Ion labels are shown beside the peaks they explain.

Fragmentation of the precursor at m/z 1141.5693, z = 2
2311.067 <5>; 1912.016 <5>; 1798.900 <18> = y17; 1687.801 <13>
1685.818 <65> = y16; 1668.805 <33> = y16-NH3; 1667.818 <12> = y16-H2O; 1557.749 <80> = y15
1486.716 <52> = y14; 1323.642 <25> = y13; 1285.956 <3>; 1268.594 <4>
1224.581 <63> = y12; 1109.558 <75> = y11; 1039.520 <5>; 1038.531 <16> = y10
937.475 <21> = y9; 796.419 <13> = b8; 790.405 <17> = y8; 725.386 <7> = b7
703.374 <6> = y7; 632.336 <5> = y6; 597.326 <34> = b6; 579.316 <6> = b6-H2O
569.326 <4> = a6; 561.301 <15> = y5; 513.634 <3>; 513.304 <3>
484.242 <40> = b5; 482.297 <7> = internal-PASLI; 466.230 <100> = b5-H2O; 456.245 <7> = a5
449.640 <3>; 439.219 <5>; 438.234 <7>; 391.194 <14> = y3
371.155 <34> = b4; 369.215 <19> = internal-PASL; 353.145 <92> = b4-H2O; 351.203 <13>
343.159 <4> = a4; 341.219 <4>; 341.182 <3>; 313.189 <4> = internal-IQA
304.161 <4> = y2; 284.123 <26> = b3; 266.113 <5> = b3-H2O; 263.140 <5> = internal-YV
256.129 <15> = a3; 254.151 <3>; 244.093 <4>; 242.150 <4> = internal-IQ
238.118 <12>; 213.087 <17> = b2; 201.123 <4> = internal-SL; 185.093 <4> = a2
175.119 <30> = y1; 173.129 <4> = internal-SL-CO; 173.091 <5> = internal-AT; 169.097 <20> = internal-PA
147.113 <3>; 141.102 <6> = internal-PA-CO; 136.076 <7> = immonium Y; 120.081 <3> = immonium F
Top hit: DPASLIQAYVDATFSAAGLSER 99%
PTMs: none
Chemical formula: C100H156N26O35
Monoisotopic mass: 2281.1226 Da
Cleavages seen: 19 of 21
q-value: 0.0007
Order not fixed by the main ion series: D1-P2, G18-L19

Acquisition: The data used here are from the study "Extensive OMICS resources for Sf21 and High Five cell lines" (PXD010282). The study covers Spodoptera frugiperda and Trichoplusia ni. Proteogenomic resource study building genome assemblies and gene predictions for the insect cell lines Sf21 (Spodoptera frugiperda) and High Five (Trichoplusia ni). Deep proteomes of each cell line were acquired to validate predicted genes; there is no experimental treatment. Experimental condition: strain: Sf21; material: cells; extract: tryptic peptides, high pH reversed-phase prefractionated; method: MaxQuant Andromeda peak list, HCD FTMS. Digest: trypsin. Charge deconvolution was applied to those fragments whose charge was readable.